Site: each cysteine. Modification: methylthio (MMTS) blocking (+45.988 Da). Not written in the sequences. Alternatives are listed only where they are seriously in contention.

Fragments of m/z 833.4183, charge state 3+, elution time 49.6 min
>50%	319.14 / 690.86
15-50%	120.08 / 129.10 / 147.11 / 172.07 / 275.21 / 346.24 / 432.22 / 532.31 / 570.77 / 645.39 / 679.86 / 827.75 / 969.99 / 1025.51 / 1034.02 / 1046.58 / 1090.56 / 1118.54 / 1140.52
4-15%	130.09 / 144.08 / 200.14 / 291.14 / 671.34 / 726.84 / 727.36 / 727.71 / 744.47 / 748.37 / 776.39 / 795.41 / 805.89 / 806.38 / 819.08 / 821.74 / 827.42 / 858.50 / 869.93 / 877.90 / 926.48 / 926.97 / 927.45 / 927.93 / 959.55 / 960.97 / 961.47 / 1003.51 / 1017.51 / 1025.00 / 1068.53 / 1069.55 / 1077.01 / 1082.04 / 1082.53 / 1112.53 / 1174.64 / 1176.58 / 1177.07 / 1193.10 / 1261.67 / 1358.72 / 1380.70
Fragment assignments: -
Shortlist: no confident match
Neutral mass: 2497.233 Da

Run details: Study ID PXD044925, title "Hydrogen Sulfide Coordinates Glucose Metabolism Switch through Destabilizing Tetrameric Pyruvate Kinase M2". Sampled organism(s): Homo sapiens. Proteolysis was carried out with trypsin. Fragmentation mode: HCD.